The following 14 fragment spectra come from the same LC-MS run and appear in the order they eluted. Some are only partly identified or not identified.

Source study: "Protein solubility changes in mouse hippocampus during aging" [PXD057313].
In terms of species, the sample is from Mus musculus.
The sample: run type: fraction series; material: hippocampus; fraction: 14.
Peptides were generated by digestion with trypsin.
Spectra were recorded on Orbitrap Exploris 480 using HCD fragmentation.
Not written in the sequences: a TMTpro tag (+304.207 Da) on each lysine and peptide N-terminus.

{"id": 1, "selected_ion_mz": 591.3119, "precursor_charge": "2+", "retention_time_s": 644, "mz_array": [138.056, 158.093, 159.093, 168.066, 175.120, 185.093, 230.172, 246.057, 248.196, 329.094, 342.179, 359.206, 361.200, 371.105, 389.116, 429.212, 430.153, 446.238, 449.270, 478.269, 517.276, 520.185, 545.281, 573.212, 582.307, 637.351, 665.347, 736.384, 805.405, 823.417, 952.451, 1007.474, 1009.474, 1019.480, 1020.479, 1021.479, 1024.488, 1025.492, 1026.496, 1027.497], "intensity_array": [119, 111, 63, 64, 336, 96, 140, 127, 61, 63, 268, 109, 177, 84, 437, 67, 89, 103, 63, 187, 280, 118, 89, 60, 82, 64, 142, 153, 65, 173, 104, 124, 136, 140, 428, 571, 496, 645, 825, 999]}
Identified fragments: {"158.093": "y1-NH3", "175.120": "y1", "342.179": "y3-NH3", "359.206": "y3", "429.212": "y4-NH3", "446.238": "y4", "449.270": "b2", "517.276": "y5", "582.307": "precursor-H2O++", "637.351": "a4", "665.347": "b4", "736.384": "b5", "805.405": "b6-H2O", "823.417": "b6"}
Candidate sequences:
* GSSEASPSR (near certain)
Formula: C41[13C]7H81N13[15N]2O19; Monoisotopic mass: 1180.6009 Da

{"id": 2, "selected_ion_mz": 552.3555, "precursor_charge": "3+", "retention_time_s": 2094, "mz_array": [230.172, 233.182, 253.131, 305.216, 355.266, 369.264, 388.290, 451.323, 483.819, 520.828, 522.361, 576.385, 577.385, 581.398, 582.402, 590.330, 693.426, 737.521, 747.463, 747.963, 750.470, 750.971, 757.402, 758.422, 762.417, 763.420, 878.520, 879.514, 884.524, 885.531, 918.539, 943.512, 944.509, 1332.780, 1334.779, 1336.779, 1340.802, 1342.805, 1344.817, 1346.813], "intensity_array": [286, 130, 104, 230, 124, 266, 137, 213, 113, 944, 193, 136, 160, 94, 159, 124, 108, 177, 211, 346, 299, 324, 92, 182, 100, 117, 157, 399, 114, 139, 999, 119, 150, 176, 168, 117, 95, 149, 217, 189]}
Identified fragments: {"305.216": "whole tag", "369.264": "b1++", "451.323": "y1", "522.361": "y2", "693.426": "y4", "737.521": "b1", "918.539": "y7"}
Candidate sequences:
* KPGAGNAK (very likely)
Formula: C55[13C]21H130N14[15N]6O19; Monoisotopic mass: 1654.0348 Da

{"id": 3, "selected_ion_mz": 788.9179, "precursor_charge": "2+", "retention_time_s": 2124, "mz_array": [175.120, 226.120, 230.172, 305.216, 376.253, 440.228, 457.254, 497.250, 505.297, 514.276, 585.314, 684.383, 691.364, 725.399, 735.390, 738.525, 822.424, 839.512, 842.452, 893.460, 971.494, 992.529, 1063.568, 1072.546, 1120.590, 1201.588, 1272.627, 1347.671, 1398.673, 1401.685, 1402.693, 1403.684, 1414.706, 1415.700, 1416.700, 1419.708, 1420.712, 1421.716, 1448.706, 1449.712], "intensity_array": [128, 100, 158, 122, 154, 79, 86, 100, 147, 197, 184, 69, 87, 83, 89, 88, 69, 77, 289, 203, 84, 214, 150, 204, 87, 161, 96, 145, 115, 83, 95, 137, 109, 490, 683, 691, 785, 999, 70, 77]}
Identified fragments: {"175.120": "y1", "226.120": "int AGP", "305.216": "whole tag", "376.253": "b1", "440.228": "y4-NH3", "457.254": "y4", "497.250": "y5-NH3", "505.297": "b2", "514.276": "y5", "585.314": "y6", "684.383": "y7", "735.390": "b4", "822.424": "b5", "842.452": "y9", "893.460": "b6", "971.494": "y10", "992.529": "b7", "1063.568": "b8", "1072.546": "y11", "1120.590": "b9", "1201.588": "y12"}
Candidate sequences:
* AETESAVAGPQGR (very likely)
Formula: C59[13C]7H110N18[15N]2O24; Monoisotopic mass: 1575.8177 Da

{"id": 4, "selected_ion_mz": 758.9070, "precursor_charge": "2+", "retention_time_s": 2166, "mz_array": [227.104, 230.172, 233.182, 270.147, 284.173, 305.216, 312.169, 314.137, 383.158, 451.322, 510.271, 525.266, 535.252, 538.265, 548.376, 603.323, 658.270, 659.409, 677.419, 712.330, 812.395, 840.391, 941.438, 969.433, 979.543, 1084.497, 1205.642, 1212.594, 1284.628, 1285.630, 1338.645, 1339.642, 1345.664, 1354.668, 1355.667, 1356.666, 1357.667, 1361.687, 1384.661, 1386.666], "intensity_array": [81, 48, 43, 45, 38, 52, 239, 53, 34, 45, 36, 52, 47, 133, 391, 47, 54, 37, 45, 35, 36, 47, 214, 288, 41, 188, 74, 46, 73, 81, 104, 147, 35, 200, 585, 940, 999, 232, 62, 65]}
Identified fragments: {"305.216": "whole tag", "451.322": "y1", "548.376": "y2", "659.409": "y3-H2O", "677.419": "y3", "712.330": "b3", "812.395": "a4", "840.391": "b4", "941.438": "a5", "969.433": "b5"}
Candidate sequences:
* M[Oxidation]EMQEPK (toss-up)
* MEM[Oxidation]QEPK (toss-up)
The site of the modification is ambiguous.

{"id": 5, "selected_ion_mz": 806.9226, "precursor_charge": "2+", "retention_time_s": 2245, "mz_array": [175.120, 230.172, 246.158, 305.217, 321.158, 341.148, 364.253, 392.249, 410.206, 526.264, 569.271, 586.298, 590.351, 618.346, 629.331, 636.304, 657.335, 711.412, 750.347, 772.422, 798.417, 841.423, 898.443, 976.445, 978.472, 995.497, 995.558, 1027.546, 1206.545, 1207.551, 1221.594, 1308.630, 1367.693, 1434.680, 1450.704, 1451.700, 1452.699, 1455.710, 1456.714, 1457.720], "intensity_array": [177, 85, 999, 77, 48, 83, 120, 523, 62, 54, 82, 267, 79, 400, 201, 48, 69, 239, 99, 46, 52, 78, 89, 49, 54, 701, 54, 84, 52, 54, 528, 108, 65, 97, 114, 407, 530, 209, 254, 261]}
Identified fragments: {"175.120": "y1", "246.158": "y2", "305.217": "whole tag", "341.148": "int PGAD", "364.253": "a1", "392.249": "b1", "410.206": "int PGPSA", "569.271": "y6-NH3", "586.298": "y6", "590.351": "a3", "618.346": "b3", "657.335": "y7", "772.422": "b5", "841.423": "y9", "898.443": "y10", "978.472": "y11-NH3", "995.497": "y11", "1027.546": "b8", "1221.594": "y13", "1367.693": "b12"}
Candidate sequences:
* SPEPGPSAPGADAR (near certain)
Formula: C62[13C]7H110N18[15N]2O24; Monoisotopic mass: 1611.8177 Da

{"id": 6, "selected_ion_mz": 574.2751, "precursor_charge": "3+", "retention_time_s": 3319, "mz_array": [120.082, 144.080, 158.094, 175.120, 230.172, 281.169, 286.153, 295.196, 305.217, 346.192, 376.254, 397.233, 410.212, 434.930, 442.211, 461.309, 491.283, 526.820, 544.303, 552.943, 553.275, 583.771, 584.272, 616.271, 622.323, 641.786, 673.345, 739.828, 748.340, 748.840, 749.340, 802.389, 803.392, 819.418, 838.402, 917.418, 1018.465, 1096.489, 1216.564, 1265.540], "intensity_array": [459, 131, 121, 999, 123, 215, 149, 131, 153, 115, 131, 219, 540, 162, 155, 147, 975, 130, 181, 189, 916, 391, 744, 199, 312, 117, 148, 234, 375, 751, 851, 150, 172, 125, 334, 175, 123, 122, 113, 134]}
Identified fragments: {"120.082": "immonium F", "158.094": "y1-NH3", "175.120": "y1", "305.217": "whole tag", "376.254": "b1", "410.212": "y6-CH4SO++", "442.211": "y6++", "491.283": "b2", "552.943": "precursor-CH4SO+++", "622.323": "b3", "819.418": "y6-CH4SO", "838.402": "b5", "1096.489": "b7"}
Candidate sequences:
* ADMTDEEFM[Oxidation]RR (near certain)
Formula: C64[13C]7H114N18[15N]2O25S2; Monoisotopic mass: 1719.7881 Da

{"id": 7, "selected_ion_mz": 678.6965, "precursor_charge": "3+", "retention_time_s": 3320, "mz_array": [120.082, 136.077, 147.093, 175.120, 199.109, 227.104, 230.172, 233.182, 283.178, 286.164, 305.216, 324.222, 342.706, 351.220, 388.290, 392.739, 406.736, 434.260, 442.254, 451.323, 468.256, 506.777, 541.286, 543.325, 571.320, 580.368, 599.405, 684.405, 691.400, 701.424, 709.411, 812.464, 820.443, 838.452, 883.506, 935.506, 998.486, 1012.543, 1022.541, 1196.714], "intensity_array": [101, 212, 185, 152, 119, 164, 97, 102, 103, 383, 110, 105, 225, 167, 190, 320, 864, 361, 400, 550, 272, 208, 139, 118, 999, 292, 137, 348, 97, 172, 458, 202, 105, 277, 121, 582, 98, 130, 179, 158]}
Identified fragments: {"199.109": "int PE-CO", "227.104": "int PE", "286.164": "b2++", "305.216": "whole tag", "342.706": "b3++", "406.736": "b4++", "434.260": "b1", "442.254": "b5++", "451.323": "y1", "468.256": "y5++", "506.777": "b6++", "541.286": "b7-H2O++", "543.325": "a2", "571.320": "b2", "580.368": "y2", "684.405": "b3", "691.400": "y3-H2O", "709.411": "y3", "812.464": "b4", "820.443": "y4-H2O", "838.452": "y4", "883.506": "b5", "935.506": "y5", "1012.543": "b6", "1022.541": "y6"}
Candidate sequences:
* EHLQAESPEEEK (near certain)
Formula: C75[13C]14H142N18[15N]4O31; Monoisotopic mass: 2033.0562 Da

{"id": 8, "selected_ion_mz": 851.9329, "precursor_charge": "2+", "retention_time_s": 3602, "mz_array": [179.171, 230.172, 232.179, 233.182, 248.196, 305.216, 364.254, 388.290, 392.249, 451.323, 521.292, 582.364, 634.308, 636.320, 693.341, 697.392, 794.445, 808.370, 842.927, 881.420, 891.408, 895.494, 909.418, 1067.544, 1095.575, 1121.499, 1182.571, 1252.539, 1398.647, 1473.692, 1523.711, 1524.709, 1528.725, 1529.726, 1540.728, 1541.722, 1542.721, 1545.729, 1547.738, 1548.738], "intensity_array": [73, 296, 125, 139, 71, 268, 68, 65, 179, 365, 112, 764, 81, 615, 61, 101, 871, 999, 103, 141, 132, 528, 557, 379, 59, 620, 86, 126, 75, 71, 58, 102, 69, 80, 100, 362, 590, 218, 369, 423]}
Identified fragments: {"305.216": "whole tag", "364.254": "a1", "392.249": "b1", "451.323": "y1", "521.292": "b2", "582.364": "y2", "636.320": "b3", "693.341": "b4", "697.392": "y3", "794.445": "y4", "808.370": "b5", "842.927": "precursor-H2O++", "881.420": "a6", "891.408": "b6-H2O", "895.494": "y5", "909.418": "b6", "1067.544": "y7", "1121.499": "b8", "1182.571": "y8", "1252.539": "b9"}
Candidate sequences:
* SEDGDTPDMK (near certain)
Formula: C58[13C]14H117N13[15N]4O27S; Monoisotopic mass: 1701.8377 Da

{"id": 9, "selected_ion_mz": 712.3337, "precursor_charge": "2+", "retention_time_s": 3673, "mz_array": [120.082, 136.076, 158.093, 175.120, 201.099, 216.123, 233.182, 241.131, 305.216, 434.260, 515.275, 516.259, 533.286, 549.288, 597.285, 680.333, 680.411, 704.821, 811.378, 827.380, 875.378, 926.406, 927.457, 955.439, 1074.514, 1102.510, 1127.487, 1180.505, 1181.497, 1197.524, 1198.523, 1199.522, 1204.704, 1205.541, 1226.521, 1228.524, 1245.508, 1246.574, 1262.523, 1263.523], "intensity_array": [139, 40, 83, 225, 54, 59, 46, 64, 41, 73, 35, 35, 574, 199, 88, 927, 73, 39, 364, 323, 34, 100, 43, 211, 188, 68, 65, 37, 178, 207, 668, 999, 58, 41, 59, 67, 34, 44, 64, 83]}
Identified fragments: {"120.082": "immonium F", "136.076": "immonium Y", "158.093": "y1-NH3", "175.120": "y1", "305.216": "whole tag", "434.260": "b1", "533.286": "y4-CH4SO", "549.288": "b2", "597.285": "y4", "680.333": "precursor-CH4SO++", "811.378": "y6-CH4SO", "827.380": "b4", "875.378": "y6", "926.406": "y7-CH4SO", "955.439": "b5", "1074.514": "a6", "1102.510": "b6"}
Candidate sequences:
* EDYDQFM[Oxidation]R (near certain)
Formula: C55[13C]7H91N13[15N]2O21S; Monoisotopic mass: 1422.6410 Da

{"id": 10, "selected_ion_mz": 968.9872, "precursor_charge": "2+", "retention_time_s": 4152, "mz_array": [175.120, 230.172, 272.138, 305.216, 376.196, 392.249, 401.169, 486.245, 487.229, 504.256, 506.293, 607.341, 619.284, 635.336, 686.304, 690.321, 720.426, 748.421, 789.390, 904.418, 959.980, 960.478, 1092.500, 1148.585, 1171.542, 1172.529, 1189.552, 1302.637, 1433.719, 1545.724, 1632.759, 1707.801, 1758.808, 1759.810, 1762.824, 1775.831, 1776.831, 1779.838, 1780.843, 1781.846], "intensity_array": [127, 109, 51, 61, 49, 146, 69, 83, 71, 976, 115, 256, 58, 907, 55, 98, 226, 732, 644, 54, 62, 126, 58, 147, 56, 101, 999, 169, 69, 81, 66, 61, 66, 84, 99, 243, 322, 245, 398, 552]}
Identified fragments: {"175.120": "y1", "272.138": "y2-NH3", "305.216": "whole tag", "376.196": "y3", "392.249": "b1", "401.169": "int PSTD", "486.245": "y4-H2O", "487.229": "y4-NH3", "504.256": "y4", "506.293": "b2", "607.341": "a3", "619.284": "y5", "635.336": "b3", "690.321": "y6", "720.426": "a4", "748.421": "b4", "789.390": "y7", "904.418": "y8", "959.980": "precursor-H2O++", "960.478": "precursor-NH3++", "1092.500": "y10", "1148.585": "b8", "1171.542": "y11-H2O", "1172.529": "y11-NH3", "1189.552": "y11", "1302.637": "y12", "1433.719": "b11", "1545.724": "y14"}
Candidate sequences:
* SNEIPSTDVADQSNR (near certain)
Formula: C72[13C]7H130N22[15N]2O32; Monoisotopic mass: 1935.9459 Da

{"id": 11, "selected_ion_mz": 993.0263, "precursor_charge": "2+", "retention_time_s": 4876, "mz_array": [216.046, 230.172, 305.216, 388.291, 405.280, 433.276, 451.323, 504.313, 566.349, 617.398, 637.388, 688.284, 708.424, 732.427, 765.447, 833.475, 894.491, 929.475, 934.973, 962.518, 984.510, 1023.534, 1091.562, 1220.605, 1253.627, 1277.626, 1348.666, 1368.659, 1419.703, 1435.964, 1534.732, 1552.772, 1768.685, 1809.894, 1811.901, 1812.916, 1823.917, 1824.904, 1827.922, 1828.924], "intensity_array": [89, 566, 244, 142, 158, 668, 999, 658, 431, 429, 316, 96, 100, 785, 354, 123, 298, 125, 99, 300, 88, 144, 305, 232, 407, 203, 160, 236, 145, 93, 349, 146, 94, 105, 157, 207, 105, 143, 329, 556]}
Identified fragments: {"305.216": "whole tag", "405.280": "a1", "433.276": "b1", "451.323": "y1", "504.313": "b2", "566.349": "y2", "617.398": "b3", "637.388": "y3", "708.424": "y4", "732.427": "b4", "765.447": "y5", "833.475": "b5", "894.491": "y6", "962.518": "b6", "984.510": "precursor-NH3++", "1023.534": "y7", "1091.562": "b7", "1220.605": "b8", "1253.627": "y9", "1277.626": "b9", "1348.666": "b10", "1368.659": "y10", "1419.703": "b11", "1534.732": "b12", "1552.772": "y12"}
Candidate sequences:
* QALDTEEEGAADK (near certain)
Formula: C71[13C]14H139N17[15N]4O32; Monoisotopic mass: 1984.0246 Da

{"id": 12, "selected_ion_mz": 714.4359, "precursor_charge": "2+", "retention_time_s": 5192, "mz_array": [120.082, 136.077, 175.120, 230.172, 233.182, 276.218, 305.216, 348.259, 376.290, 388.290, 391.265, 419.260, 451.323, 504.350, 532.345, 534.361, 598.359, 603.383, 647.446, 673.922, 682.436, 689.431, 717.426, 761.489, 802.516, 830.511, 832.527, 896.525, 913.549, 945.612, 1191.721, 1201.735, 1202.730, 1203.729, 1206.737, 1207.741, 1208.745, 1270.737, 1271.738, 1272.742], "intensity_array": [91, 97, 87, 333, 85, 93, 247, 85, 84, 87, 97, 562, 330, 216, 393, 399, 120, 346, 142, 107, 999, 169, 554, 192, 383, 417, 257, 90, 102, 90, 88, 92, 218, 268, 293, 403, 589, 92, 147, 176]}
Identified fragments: {"305.216": "whole tag", "391.265": "a1", "419.260": "b1", "451.323": "y1", "504.350": "a2", "532.345": "b2", "534.361": "y2-CH4SO", "598.359": "y2", "603.383": "b3", "647.446": "y3-CH4SO", "682.436": "precursor-CH4SO++", "689.431": "a4", "717.426": "b4", "761.489": "y4-CH4SO", "802.516": "a5", "830.511": "b5", "832.527": "y5-CH4SO", "896.525": "y5", "913.549": "b6-CH4SO", "945.612": "y6-CH4SO"}
Candidate sequences:
* NIANIM[Oxidation]K (near certain)
Formula: C50[13C]14H112N12[15N]4O17S; Monoisotopic mass: 1426.8463 Da

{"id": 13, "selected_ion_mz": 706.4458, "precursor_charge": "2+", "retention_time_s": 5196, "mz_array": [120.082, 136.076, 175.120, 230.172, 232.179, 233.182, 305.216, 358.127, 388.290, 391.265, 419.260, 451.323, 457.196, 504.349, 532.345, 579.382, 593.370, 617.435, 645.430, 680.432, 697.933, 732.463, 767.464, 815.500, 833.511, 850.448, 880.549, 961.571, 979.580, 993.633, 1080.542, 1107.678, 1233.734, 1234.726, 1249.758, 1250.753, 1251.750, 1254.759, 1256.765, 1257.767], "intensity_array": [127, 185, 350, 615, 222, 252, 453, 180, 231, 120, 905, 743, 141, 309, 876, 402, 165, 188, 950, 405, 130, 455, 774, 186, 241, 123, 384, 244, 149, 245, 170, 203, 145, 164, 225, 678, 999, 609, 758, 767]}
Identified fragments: {"305.216": "whole tag", "391.265": "a1", "419.260": "b1", "451.323": "y1", "504.349": "a2", "532.345": "b2", "579.382": "y2", "617.435": "a3", "645.430": "b3", "680.432": "y3", "697.933": "precursor-NH3++", "732.463": "b4", "767.464": "y4", "815.500": "b5-H2O", "833.511": "b5", "880.549": "y5", "961.571": "b6", "993.633": "y6"}
Candidate sequences:
* NLLSTQK (near certain)
Formula: C50[13C]14H112N12[15N]4O18; Monoisotopic mass: 1410.8692 Da

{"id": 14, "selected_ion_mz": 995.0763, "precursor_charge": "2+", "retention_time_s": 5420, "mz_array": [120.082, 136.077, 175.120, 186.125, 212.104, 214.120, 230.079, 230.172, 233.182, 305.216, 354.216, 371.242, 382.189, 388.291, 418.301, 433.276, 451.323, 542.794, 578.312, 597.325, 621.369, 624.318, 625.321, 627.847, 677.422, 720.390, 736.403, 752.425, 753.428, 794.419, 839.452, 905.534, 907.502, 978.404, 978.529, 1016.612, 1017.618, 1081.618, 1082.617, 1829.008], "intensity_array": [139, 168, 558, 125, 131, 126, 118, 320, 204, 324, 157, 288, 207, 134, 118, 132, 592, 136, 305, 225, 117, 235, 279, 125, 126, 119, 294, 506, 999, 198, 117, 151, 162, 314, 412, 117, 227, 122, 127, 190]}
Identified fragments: {"120.082": "immonium F", "305.216": "whole tag", "451.323": "y1", "677.422": "b4", "905.534": "b6"}
Candidate sequences:
* TTGIVETHFTFK (very likely)
Formula: C80[13C]14H147N17[15N]4O25; Monoisotopic mass: 1988.1228 Da